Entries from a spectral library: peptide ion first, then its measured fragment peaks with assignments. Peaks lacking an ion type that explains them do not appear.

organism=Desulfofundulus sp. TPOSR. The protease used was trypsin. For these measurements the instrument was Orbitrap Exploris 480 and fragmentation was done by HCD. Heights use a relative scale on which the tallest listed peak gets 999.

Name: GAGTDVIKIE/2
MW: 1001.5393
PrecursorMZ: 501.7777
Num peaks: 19
101.071 821 a(2)+
102.056 214 immonium E
129.067 773 b(2)+
130.051 198 y(1)-H2O+
148.061 435 y(1)+
186.089 242 b(3)+
261.145 411 y(2)+
287.137 219 b(4)+
389.241 999 y(3)+
428.745 682 y(8)-H2O++
429.238 256 y(8)-NH3++
483.227 299 b(6)-H2O+
492.771 347 precursor-H2O++
596.308 267 b(7)-H2O+
601.397 266 y(5)+
614.310 109 b(7)+
716.423 537 y(6)+
856.478 196 y(8)-H2O+
874.493 301 y(8)+
Confidence: confident

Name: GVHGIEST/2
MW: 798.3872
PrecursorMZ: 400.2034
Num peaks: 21
102.056 290 y(1)-H2O+
110.072 206 immonium H
120.066 829 y(1)+
129.103 999 a(2)+
189.088 263 y(2)-H2O+
207.099 225 y(2)+
276.147 114 b(3)-H2O+
294.157 265 b(3)+
308.173 85 internal HGI
351.179 359 b(4)+
391.196 31 precursor-H2O++
436.269 182 a(5)+
437.213 174 internal HGIE
464.264 287 b(5)+
506.243 47 y(5)+
565.308 122 a(6)+
575.298 67 b(6)-H2O+
593.307 433 b(6)+
652.348 68 a(7)+
662.333 137 b(7)-H2O+
680.343 137 b(7)+
Confidence: fairly confident

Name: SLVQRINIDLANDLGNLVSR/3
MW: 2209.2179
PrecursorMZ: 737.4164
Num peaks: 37
173.129 306 a(2)+
175.119 66 y(1)+
201.124 359 b(2)+
228.136 58 internal VQ
229.120 97 internal ID
262.153 236 y(2)+
300.195 80 b(3)+
301.116 104 internal AND
343.163 56 internal NID
361.222 106 y(3)+
406.246 84 b(7)++
462.787 81 b(8)++
474.307 77 y(4)+
520.303 315 b(9)++
576.845 95 b(10)++
584.353 109 b(5)+
588.352 132 y(5)+
645.371 999 y(6)+
697.434 167 b(6)+
726.902 107 b(13)++
741.424 58 y(7)-NH3+
758.458 427 y(7)+
811.481 156 b(7)+
873.479 259 y(8)+
924.566 173 b(8)+
956.024 64 y(17)++
970.494 70 y(9)-NH3+
971.505 82 y(9)-NH3+ M+1
987.527 596 y(9)+
997.046 59 y(18)-NH3++
997.547 96 y(18)-NH3++ M+1
1005.563 149 y(18)++
1039.602 744 b(9)+
1058.564 312 y(10)+
1152.690 181 b(10)+
1171.631 67 y(11)+
1223.702 136 b(11)+
Confidence: confident

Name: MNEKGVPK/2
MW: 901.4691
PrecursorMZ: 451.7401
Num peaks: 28
102.056 133 immonium E
104.053 999 immonium M
129.103 759 y(1)-H2O+
130.087 284 y(1)-NH3+
147.114 528 y(1)+
218.096 60 a(2)+
226.157 359 y(2)-H2O+
229.066 64 b(2)-NH3+
244.167 877 y(2)+
246.092 189 b(2)+
285.194 65 internal KGV
375.135 70 b(3)+
377.710 69 y(7)-NH3++
386.227 272 y(7)++
400.256 103 y(4)+
442.741 228 precursor-H2O++
443.235 194 precursor-NH3++
528.358 143 y(5)+
542.242 51 b(5)-H2O+
543.227 58 b(5)-NH3+
560.254 152 b(5)+
657.406 309 y(6)+
659.324 385 b(6)+
728.385 104 a(7)+
739.351 212 b(7)-NH3+
754.408 120 y(7)-NH3+
756.389 68 b(7)+
771.439 503 y(7)+
Confidence: fairly confident